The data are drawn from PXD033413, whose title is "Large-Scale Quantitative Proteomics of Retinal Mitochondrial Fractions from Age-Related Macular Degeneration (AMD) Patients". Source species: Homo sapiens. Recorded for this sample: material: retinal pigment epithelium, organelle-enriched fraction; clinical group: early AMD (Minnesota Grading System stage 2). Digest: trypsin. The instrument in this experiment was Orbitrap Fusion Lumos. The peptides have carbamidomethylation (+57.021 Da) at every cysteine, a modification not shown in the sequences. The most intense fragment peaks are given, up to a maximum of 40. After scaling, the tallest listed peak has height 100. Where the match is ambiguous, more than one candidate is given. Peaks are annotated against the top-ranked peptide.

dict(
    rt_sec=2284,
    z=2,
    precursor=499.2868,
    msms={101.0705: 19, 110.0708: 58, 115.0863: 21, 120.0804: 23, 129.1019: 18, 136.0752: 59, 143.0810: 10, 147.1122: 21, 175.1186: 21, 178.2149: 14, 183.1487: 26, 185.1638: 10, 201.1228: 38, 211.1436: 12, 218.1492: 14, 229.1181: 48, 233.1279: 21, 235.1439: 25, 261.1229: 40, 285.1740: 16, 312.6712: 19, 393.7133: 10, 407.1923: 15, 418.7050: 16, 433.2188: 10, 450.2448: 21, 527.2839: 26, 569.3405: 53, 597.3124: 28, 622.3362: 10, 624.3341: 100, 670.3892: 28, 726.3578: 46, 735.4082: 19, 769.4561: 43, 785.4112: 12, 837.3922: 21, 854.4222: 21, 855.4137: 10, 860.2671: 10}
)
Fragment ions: y1 at 175.1186, y5 at 569.3405, y5(2+) at 285.1740, y6 at 670.3892, y7 at 769.4561, b2 at 229.1181, a2 at 201.1228
Assignment: VEVTPTVPR
Confidence: near certain, 99%
Modified residues: none
Calculated mass: 996.5604 Da
Mass error: -1.4 ppm
Explained intensity: 24%
Cleavages seen: 4 of 8
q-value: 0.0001
Residues the ladder does not order: V1-E2, P5-P8